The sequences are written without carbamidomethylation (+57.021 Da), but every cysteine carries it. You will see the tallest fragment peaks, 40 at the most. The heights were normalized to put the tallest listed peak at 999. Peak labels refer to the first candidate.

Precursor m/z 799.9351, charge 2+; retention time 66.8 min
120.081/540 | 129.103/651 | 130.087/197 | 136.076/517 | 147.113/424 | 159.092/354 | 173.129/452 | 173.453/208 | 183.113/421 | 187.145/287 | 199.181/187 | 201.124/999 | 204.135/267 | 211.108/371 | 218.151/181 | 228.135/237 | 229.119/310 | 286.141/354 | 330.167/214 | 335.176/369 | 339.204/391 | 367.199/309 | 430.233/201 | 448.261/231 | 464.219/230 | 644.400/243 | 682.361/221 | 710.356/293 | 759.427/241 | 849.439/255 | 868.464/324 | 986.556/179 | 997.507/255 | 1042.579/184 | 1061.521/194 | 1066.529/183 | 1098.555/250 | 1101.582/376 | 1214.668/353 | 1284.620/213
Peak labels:
- 129.103: y1-H2O
- 130.087: y1-NH3
- 147.113: y1
- 201.124: a2
- 211.108: b2-H2O
- 229.119: b2
- 286.141: b3
- 367.199: b4-H2O
- 644.400: y6
- 759.427: y7
- 986.556: y9
- 1101.582: y10
- 1214.668: y11
Interpretation: EVGVLDNLDGIEVVK
How sure: 99%
Modified residues: none
Precursor mass error: -0.4 ppm
Share of listed intensity explained: 40%
Cleavages seen: 8 of 14
Observed mass: 1597.856 Da
Order not fixed by the main ion series: E1-V2, N7-L8, G10-V14
Another precursor seems to contribute: VTLDATESVAYIMGK, charge 2, m/z 799.41; its peaks: y2 204.135, y3 335.176, y4 448.261, y6 682.361, y8 868.464, y9 997.507, y10 1098.555, y12 1284.620

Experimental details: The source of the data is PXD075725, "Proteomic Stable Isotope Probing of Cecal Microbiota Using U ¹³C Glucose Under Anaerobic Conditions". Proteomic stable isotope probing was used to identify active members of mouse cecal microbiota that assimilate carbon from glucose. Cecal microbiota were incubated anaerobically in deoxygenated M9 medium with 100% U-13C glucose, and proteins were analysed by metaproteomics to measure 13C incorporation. Proteins extracted from anaerobic cultures, FASP trypsin digestion (30 kDa filters), desalted; 1 µg peptides on XSelect CSH C18 nanoLC, 90 min gradient, Orbitrap Fusion DDA, HCD MS2 at 30,000 resolution, 5 m/z isolation window. The protease used was trypsin. Note that the data were acquired on Orbitrap Fusion Lumos with HCD fragmentation.